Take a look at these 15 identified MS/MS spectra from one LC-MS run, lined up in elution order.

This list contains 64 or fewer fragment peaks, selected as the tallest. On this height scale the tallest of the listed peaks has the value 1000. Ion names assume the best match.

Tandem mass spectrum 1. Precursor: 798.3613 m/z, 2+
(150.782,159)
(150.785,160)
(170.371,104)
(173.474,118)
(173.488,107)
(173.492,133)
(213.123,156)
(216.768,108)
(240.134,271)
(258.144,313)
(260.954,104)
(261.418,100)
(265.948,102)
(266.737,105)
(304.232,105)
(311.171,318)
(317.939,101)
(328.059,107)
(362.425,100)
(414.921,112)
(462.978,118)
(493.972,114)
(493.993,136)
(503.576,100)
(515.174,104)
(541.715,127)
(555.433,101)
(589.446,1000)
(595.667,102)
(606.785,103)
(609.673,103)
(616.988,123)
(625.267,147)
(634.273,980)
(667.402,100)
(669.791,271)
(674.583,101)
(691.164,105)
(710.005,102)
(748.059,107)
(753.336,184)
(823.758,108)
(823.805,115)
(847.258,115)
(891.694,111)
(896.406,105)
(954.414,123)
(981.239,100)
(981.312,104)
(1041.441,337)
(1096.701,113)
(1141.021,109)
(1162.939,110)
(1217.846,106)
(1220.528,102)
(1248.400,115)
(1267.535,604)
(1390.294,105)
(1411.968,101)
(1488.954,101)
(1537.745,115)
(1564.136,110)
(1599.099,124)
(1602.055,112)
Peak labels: y9 (753.336), y12 (954.414), y13 (1041.441), y15 (1267.535), y15^2 (634.273), y16^2 (669.791), b3 (258.144), y15-H2O^2 (625.267), b3-H2O (240.134), b4-H2O (311.171)
Assignment: GVTAPESGGSSGSGGSSSK (prob. 90%)
Mass error: +0.6 ppm
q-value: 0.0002
From protein: Alpha-2-macroglobulin domain-containing protein (CHLRE_16g677205v5, A0A2K3CVV5)

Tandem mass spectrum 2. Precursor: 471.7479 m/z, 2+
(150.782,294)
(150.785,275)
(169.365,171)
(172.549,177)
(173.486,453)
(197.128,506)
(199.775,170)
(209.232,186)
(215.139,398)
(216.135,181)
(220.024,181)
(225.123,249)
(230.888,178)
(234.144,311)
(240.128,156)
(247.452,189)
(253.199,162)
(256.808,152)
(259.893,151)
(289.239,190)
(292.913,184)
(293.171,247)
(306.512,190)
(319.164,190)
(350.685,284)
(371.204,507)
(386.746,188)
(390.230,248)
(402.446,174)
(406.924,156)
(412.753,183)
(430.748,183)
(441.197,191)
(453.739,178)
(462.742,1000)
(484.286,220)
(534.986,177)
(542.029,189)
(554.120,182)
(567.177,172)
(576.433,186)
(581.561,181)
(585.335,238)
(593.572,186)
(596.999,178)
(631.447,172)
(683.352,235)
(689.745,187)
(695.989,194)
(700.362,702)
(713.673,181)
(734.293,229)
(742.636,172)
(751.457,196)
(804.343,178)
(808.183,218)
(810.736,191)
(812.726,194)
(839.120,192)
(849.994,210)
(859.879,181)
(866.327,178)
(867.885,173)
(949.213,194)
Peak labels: y2 (234.144), y3 (371.204), y4 (484.286), y5 (585.335), y5^2 (293.171), y6 (700.362), y6^2 (350.685), y2-H2O (216.135), b2-H2O (225.123), b4-H2O (441.197), a2 (215.139), precursor-H2O^2 (462.742)
Assignment: ELDTLHSK (prob. 99%)
Mass error: -0.6 ppm
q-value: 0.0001

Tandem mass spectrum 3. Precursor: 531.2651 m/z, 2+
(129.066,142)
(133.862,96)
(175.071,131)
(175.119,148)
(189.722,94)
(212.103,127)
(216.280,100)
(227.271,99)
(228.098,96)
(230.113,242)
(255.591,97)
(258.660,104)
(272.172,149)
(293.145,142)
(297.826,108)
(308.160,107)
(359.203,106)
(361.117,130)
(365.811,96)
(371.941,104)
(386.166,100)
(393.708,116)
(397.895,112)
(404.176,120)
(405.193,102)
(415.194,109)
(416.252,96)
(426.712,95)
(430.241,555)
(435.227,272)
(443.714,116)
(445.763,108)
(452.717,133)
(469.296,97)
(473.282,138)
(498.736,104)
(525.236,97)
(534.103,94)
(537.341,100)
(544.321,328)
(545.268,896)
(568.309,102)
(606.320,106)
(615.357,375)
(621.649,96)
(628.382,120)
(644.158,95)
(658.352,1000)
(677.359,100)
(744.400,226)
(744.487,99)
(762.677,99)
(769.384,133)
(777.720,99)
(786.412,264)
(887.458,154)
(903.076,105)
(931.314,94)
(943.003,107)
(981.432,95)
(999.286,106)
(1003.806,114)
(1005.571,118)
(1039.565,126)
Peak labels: y1 (175.119), y2 (272.172), y3 (359.203), y4 (430.241), y5 (545.268), y6 (658.352), y7 (786.412), y7^2 (393.708), y8 (887.458), b2 (175.071), b4 (404.176), y7-NH3 (769.384), y8-H2O^2 (435.227), b4-H2O (386.166), int(TQ-H2O) (212.103), int(TQ) (230.113)
Assignment: SSTQLDASPR (prob. 99%)
Mass error: +0.7 ppm
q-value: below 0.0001
From protein: Dihydroxyacetone kinase (CHLRE_13g607450v5, A0A2K3D1K8)

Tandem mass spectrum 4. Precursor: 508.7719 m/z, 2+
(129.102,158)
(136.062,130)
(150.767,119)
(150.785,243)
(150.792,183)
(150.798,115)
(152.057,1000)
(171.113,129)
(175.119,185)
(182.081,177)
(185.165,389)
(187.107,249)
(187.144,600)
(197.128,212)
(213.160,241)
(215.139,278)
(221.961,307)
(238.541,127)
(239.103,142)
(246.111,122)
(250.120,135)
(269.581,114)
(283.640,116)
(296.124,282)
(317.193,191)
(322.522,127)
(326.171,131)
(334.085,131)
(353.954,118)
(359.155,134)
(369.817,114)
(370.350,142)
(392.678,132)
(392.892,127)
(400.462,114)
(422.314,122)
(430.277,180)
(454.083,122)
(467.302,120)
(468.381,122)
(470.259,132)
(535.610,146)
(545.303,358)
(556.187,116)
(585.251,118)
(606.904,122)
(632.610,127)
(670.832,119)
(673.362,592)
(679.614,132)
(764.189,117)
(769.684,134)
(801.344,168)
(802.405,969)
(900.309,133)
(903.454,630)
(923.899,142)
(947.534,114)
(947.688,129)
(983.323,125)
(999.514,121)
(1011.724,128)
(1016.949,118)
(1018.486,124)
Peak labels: y1 (175.119), y3 (317.193), y4 (430.277), y5 (545.303), y6 (673.362), y7 (802.405), y8 (903.454), b2 (215.139), b2-H2O (197.128), b3-H2O (326.171), a2 (187.144), int(TEQ) (359.155)
Assignment: ITEQDIAAR (prob. 99%)
Mass error: -0.6 ppm
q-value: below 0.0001
From protein: RNB domain-containing protein (CHLRE_03g208100v5, A0A2K3DYW2)

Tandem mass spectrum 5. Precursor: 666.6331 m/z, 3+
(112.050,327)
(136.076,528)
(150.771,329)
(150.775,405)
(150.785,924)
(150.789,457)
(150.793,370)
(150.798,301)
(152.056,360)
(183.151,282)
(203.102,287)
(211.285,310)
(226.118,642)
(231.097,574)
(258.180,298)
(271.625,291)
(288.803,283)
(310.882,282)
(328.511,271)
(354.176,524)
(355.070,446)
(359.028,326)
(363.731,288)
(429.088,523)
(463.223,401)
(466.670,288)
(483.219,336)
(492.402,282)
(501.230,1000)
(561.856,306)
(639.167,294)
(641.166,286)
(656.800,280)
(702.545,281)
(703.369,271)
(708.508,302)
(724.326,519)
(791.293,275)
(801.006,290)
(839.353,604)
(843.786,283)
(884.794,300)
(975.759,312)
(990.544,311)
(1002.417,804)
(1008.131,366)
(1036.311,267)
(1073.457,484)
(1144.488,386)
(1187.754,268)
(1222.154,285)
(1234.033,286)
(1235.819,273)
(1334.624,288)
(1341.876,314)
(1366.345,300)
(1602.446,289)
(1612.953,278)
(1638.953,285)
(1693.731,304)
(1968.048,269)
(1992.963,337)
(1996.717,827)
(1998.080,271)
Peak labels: y6 (724.326), y7 (839.353), y8 (1002.417), y9 (1073.457), y10 (1144.488), b2 (231.097), b5 (501.230), b5-H2O (483.219), a2 (203.102), int(QPQ) (354.176), immonium Y (136.076)
Assignment: TEAAQPQQAAYDANDYNK (prob. 90%)
Mass error: +0.6 ppm
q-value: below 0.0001
From protein: Uncharacterized protein (CHLRE_09g400050v5, A0A2K3DCX4)

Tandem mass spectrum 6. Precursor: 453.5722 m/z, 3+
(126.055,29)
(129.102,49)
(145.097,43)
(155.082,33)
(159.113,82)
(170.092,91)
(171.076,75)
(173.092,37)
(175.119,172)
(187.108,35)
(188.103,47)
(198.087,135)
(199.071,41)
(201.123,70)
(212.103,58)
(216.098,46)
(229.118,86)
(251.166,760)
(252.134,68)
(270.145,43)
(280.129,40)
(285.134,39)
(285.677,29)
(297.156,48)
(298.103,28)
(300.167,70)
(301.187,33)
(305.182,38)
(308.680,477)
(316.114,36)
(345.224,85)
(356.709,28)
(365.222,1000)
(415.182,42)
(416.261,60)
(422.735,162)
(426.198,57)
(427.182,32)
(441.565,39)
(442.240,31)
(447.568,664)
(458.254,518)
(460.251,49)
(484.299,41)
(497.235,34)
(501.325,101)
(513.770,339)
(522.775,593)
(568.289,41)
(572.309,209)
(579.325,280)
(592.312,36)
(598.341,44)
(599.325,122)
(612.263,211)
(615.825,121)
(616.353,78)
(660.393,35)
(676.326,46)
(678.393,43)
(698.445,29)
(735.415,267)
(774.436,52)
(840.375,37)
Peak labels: y1 (175.119), y3^2 (188.103), y12^2 (615.825), precursor-H2O^3 (447.568)
Assignment: QAAAEKKGAEAER (prob. 90%)
Mass error: -0.2 ppm
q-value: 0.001
From protein: GB1/RHD3-type G domain-containing protein (CHLRE_03g173400v5, A0A2K3DX79)

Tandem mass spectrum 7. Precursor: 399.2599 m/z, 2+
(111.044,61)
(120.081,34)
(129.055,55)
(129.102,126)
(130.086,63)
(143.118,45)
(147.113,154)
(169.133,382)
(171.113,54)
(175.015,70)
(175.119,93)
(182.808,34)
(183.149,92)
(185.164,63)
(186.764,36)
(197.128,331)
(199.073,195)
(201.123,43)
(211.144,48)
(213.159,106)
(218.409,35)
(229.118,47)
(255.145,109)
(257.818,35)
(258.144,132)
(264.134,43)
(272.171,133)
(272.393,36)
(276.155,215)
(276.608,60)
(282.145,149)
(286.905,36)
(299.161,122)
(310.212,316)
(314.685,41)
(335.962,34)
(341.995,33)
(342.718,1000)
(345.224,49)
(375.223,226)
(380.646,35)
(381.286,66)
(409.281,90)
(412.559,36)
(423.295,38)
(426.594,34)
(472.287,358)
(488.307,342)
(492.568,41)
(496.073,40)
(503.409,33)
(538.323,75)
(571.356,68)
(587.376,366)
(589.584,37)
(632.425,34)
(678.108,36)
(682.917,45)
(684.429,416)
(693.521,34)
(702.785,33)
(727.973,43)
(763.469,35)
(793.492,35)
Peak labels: y1 (147.113), y2 (276.155), y3 (375.223), y4 (488.307), y5 (587.376), y6 (684.429), y6^2 (342.718), b2 (211.144), b3 (310.212), b4 (423.295), y1-H2O (129.102), y1-NH3 (130.086), y2-H2O (258.144), a2 (183.149), int(PV-CO) (169.133), int(VI-CO) (185.164), int(PV) (197.128), int(VE-CO) (201.123), int(VI) (213.159), int(VE) (229.118), int(PVIV) (409.281), int(PVIVE) (538.323)
Assignment: IPVIVEK (prob. 99%)
Mass error: -0.7 ppm
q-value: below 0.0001
From protein: Autophagy-related protein (CHLRE_16g689650v5, A8JB85)

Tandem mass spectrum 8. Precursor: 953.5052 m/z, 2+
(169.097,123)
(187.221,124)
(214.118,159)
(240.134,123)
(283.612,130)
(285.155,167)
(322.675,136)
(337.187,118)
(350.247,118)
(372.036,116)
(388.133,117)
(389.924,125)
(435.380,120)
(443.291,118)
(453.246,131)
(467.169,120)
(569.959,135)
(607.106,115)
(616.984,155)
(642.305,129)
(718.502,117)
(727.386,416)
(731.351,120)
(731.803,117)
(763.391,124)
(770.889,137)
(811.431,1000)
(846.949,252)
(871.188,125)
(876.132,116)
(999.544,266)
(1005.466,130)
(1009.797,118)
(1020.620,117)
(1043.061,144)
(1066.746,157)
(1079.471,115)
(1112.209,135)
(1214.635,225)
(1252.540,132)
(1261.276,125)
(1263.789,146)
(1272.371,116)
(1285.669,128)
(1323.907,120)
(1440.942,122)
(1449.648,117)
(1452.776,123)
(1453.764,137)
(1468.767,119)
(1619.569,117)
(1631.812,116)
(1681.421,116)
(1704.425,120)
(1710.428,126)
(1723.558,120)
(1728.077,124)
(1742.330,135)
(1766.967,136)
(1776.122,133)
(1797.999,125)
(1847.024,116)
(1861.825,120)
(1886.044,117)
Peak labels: y11 (999.544), y14 (1214.635), y15 (1285.669), y17 (1453.764), y17^2 (727.386), y19^2 (811.431), y20^2 (846.949), b3 (214.118), b4 (285.155), b6 (453.246), int(AAP) (240.134), int(APAP) (337.187)
Assignment: AAAAPAPAAGSAPDAAAVAAVSK (prob. 90%)
Mass error: +0.1 ppm
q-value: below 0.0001
From protein: CBM20 domain-containing protein (CHLRE_17g719900v5, A0A2K3CQ83)

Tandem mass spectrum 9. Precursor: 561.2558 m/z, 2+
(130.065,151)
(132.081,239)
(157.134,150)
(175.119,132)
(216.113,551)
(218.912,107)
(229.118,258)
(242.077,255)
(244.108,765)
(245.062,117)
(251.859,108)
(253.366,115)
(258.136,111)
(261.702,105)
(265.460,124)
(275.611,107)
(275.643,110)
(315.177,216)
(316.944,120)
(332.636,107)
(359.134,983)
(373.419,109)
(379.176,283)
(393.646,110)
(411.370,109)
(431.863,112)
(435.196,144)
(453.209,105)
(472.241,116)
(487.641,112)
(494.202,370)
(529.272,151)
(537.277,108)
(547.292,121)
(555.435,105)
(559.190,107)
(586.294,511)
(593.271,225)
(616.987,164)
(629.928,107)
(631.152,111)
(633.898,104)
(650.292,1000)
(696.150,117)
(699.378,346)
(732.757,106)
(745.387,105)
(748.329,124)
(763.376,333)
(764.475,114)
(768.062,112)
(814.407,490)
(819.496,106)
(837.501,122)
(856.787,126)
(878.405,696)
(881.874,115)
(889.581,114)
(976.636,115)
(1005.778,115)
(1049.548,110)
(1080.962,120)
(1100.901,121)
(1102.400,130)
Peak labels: y1 (175.119), y3 (379.176), y4 (494.202), y5 (593.271), y6 (650.292), y7 (763.376), y8 (878.405), b2 (244.108), b3 (359.134), y3-CH4SO (315.177), y5-CH4SO (529.272), y6-CH4SO (586.294), y7-CH4SO (699.378), y8-CH4SO (814.407), a2 (216.113), int(DL) (229.118)
Assignment: GWDLGVDGM(ox)R (prob. 99%)
Mass error: -0.1 ppm
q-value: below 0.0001
From protein: FK506-binding protein (CHLRE_14g616100v5, A0A2K3CXM5)

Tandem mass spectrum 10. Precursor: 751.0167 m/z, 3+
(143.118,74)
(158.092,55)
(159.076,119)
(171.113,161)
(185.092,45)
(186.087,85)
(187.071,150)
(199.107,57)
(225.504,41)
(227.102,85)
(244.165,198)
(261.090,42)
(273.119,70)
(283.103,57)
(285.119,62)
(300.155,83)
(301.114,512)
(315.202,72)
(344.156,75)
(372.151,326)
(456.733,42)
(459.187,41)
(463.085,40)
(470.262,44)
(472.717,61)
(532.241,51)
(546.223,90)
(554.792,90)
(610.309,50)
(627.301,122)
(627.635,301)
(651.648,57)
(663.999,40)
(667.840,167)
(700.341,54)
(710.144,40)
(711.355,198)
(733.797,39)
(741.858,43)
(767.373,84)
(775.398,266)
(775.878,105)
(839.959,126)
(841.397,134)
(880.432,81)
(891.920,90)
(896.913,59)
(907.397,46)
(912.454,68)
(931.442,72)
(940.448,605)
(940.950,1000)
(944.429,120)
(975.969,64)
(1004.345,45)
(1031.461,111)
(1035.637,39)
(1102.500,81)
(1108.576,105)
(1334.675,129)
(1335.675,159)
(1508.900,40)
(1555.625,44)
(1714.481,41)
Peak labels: y2 (244.165), y3 (315.202), y7 (775.398), y8 (912.454), y8^2 (456.733), y10 (1108.576), y10^2 (554.792), y12 (1334.675), y12^2 (667.840), y13^2 (711.355), y14^2 (775.878), y15^2 (841.397), y16^2 (891.920), y17^2 (940.448), y18^2 (975.969), b2 (187.071), b3 (301.114), b4 (372.151), y11-H2O^2 (610.309), y17-H2O^2 (931.442), b3-H2O (283.103), a2 (159.076), a3 (273.119), a4 (344.156), int(AN-CO) (158.092), int(PT-CO) (171.113), int(SP) (185.092), int(AN) (186.087), int(PT) (199.107), int(PE) (227.102), int(ME) (261.090), int(PTME) (459.187), int(PSFEA) (532.241), int(PTMES) (546.223), y17^2 M+1 (940.950), y12 M+1 (1335.675)
Assignment: DANAPTMESPEPVHPSFEAPK (prob. 99%)
Mass error: +0.9 ppm
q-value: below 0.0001

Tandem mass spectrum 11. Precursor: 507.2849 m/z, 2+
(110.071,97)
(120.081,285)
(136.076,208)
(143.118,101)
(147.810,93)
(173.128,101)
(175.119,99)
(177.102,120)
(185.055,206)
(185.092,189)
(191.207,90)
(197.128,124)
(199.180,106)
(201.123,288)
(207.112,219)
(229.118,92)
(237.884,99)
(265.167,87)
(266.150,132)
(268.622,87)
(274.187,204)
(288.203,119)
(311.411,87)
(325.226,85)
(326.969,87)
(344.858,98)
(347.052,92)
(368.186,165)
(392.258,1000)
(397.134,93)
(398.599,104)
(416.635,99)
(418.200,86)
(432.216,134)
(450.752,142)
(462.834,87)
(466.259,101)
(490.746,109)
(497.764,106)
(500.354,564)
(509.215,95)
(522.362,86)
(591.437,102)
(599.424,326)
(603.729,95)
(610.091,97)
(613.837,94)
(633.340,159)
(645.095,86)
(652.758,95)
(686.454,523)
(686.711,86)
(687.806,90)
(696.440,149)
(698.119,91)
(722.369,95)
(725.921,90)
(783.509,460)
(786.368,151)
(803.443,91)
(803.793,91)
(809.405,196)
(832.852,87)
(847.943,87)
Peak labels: y1 (175.119), y2 (288.203), y4 (500.354), y5 (599.424), y6 (686.454), y7 (783.509), y7^2 (392.258), b4-H2O (397.134)
Assignment: DDPSVLVLR (prob. 99%)
Mass error: -0.1 ppm
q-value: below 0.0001

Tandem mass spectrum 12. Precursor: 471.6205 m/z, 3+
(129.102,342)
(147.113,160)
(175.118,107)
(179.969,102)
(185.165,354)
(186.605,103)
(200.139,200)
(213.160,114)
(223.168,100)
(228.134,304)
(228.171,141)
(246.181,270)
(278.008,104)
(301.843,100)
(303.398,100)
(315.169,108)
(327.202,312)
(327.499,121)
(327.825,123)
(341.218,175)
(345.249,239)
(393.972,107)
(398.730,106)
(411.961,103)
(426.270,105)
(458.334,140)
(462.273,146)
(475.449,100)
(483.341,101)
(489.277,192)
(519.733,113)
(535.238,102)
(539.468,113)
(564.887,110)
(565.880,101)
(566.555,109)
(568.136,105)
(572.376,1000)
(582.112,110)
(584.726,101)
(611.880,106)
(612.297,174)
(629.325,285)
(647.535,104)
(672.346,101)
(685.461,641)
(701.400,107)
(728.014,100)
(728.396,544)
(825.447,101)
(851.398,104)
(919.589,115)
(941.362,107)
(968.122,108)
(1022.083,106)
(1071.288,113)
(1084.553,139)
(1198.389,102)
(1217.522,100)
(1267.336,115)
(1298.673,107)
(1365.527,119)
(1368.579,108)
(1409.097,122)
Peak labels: y1 (147.113), y2 (246.181), y3 (345.249), y4 (458.334), y5 (572.376), y6 (685.461), b2 (228.171), b6 (629.325), b6^2 (315.169), b7 (728.396), y1-H2O (129.102), b6-NH3 (612.297), int(NVI) (327.202), int(INL) (341.218), int(NLVV) (426.270)
Assignment: VKTEGNVINLVVK (prob. 99%)
Mass error: -0.1 ppm
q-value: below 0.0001
From protein: Small ubiquitin-related modifier (CHLRE_16g675637v5, A8J3A8)

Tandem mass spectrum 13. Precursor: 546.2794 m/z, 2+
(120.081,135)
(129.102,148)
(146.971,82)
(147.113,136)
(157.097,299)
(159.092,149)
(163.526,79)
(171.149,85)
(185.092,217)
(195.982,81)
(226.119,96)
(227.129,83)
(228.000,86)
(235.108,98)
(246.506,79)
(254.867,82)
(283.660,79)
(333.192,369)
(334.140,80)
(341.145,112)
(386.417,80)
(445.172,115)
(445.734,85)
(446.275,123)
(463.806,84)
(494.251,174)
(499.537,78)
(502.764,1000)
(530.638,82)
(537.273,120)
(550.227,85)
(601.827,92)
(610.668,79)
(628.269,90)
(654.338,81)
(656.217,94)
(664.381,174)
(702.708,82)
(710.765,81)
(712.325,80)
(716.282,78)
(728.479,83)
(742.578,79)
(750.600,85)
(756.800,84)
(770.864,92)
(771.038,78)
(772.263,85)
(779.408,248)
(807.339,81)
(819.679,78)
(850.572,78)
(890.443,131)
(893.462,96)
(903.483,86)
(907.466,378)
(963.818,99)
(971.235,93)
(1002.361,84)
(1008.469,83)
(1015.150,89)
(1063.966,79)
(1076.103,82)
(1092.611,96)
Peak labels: y1 (147.113), y2 (333.192), y3 (446.275), y5 (664.381), y6 (779.408), y7 (907.466), y8^2 (502.764), b2 (185.092), y1-H2O (129.102), y7-NH3 (890.443), y8-NH3^2 (494.251), b6-H2O (628.269), a2 (157.097), precursor-H2O^2 (537.273), int(PQ) (226.119), int(DFA) (334.140), int(PQD) (341.145), immonium F (120.081), immonium W (159.092)
Assignment: SPQDFALWK (prob. 99%)
Mass error: -0.5 ppm
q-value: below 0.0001
From protein: cysteine--tRNA ligase (CHLRE_03g169850v5, A0A2K3DWZ7)

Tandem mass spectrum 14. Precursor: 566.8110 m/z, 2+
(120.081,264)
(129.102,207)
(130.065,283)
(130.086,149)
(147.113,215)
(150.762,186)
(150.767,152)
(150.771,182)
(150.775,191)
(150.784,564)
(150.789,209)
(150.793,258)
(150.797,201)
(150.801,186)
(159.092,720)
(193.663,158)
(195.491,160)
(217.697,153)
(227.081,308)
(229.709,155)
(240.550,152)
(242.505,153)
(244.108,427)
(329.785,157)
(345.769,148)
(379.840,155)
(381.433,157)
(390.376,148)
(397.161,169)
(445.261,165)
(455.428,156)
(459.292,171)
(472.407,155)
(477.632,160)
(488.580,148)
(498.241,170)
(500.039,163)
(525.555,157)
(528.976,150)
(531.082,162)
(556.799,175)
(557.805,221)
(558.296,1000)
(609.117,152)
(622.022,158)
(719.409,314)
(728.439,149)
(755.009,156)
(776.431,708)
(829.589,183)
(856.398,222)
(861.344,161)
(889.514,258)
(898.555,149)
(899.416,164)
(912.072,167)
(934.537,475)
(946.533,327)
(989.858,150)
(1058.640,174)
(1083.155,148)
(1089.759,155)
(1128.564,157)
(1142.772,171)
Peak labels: y1 (147.113), y4 (459.292), y6 (719.409), y7 (776.431), y8 (889.514), y8^2 (445.261), y9 (946.533), b2 (244.108), y1-H2O (129.102), y1-NH3 (130.086), b8-NH3 (856.398), precursor-H2O^2 (557.805), precursor-NH3^2 (558.296), immonium W (159.092)
Assignment: WGLGPYAQIK (prob. 99%)
Mass error: -0.2 ppm
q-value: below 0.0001
From protein: Uncharacterized protein (CHLRE_03g172950v5, A0A2K3DX78)

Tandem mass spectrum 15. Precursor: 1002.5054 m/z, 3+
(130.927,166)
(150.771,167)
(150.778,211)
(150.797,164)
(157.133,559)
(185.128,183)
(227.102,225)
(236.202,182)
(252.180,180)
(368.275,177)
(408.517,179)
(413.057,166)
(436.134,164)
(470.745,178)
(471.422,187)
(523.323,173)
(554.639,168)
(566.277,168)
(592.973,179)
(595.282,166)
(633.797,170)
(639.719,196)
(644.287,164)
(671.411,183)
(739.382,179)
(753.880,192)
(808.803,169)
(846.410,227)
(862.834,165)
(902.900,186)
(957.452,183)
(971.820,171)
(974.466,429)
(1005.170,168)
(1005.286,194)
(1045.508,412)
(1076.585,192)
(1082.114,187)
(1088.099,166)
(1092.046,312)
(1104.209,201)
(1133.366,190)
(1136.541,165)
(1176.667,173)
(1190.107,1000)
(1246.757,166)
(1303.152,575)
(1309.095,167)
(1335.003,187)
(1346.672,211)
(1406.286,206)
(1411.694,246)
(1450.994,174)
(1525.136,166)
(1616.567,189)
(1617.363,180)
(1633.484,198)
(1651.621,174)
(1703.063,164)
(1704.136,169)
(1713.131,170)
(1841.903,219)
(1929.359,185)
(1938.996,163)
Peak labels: y7 (846.410), y9 (974.466), y10 (1045.508), y22^2 (1092.046), y24^2 (1190.107), y26^2 (1303.152), y27^2 (1346.672), b2 (185.128), y9-NH3 (957.452), a2 (157.133)
Assignment: AIESPEPVTVERPAAAAEAAAGAGAEEVWR (prob. 90%)
Mass error: +1.8 ppm
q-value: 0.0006
From protein: VWFA domain-containing protein (CHLRE_13g589450v5, A0A2K3D0Z6)

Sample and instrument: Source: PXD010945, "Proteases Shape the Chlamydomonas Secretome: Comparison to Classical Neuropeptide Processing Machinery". The sample was prepared from Chlamydomonas reinhardtii. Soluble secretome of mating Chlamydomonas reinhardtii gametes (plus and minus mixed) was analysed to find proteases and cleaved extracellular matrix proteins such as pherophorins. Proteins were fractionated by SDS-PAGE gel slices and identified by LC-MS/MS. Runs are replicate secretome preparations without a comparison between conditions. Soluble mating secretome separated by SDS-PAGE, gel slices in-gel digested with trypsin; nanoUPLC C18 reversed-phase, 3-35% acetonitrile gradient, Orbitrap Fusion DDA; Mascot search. Sample conditions: material: soluble secretome of mating gametes; extract: SDS-PAGE gel slice, tryptic digest. Digestion protease: trypsin. Analysis was carried out on Orbitrap Fusion.